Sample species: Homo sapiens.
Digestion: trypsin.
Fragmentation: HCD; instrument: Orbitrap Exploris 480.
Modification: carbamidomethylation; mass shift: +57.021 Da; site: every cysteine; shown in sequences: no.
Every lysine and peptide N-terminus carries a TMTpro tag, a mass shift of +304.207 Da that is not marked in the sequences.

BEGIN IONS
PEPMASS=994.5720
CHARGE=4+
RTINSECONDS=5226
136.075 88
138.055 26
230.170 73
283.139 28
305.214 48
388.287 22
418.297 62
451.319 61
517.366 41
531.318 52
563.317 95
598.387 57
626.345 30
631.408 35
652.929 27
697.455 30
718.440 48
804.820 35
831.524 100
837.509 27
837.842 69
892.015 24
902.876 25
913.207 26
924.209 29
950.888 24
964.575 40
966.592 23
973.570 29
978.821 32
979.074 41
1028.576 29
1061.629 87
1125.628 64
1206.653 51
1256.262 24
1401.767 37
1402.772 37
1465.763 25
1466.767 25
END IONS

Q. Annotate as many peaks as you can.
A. 451.319 is y(1) | 598.387 is y(2) | 697.455 is y(3) | 1028.576 is y(6) | 1125.628 is y(7) | 563.317 is y(7) 2+ | 1465.763 is y(10) | 418.297 is b(1) | 517.366 is b(2) | 631.408 is b(3) | 718.440 is b(4) | 831.524 is b(5) | 892.015 is b(11) 2+ | 837.509 is b(15) 3+ | 950.888 is b(18) 3+ | 964.575 is y(6)-CH4SO | 1061.629 is y(7)-CH4SO | 531.318 is y(7)-CH4SO 2+ | 1401.767 is y(10)-CH4SO | 136.075 is imm Y | 305.214 is intact tag | 837.842 is b(15) 3+ 13C | 1402.772 is y(10)-CH4SO 13C | 1466.767 is y(10) 13C

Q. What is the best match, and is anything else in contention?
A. LVNSLYPDGSKPVKVPENPPSM(ox)VFK
Probability correct: 99%

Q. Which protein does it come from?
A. Transgelin (TAGLN, Q01995), residues 65 to 89.

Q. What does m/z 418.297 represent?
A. Identity of m/z 418.297: b(1) - the first residue (L), charge 1+.

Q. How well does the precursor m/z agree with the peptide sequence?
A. A theoretical m/z of 994.5747 puts the error at -2.7 ppm.